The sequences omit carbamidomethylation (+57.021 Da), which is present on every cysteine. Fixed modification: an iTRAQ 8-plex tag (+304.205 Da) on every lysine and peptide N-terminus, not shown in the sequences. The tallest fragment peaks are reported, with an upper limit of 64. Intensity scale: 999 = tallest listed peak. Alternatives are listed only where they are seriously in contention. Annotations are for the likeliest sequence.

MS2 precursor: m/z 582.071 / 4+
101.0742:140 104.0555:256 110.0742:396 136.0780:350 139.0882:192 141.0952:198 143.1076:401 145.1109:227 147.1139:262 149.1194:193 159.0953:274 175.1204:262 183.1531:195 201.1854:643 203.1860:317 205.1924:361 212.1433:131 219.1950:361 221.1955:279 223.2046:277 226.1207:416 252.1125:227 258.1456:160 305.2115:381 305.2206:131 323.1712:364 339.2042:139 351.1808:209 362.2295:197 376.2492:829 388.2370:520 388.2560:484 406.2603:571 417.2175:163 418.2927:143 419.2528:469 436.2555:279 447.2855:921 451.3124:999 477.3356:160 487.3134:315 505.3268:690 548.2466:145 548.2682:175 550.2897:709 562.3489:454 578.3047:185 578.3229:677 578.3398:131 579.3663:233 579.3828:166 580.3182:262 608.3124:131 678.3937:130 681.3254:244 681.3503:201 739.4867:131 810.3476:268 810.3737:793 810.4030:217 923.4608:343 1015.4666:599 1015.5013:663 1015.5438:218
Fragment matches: 175.12 -> y1, 417.22 -> y3, 548.27 -> y4, 1015.50 -> y8, 406.26 -> b1, 505.33 -> b2, 487.31 -> b2-H2O, 477.34 -> a2, 104.06 -> immonium M, 110.07 -> immonium H, 305.21 -> tag ion
Leading candidate: TVVSGLVNHVPLEQMQNR
P(correct): 90%
Runners-up: none found
Modifications: only the fixed ones
Elemental formula: C93[13C]7H169N30[15N]O30S
Calculated monoisotopic mass: 2324.2578 Da
Intensity explained: 19%
Backbone bonds with an ion: 6 of 17
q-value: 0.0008
From protein: tRNA-binding domain-containing protein (AIMP1, A0ABI7ZJ97)
Location: 194-211
Protein's organism: Felis catus

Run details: Organism of origin: Felis catus. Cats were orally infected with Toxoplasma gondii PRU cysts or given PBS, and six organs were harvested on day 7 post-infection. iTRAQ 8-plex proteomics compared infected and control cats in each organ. Recorded for this sample: time: 7 days post-infection. The protein sample was treated with trypsin for digestion. The spectra were recorded on TripleTOF 5600.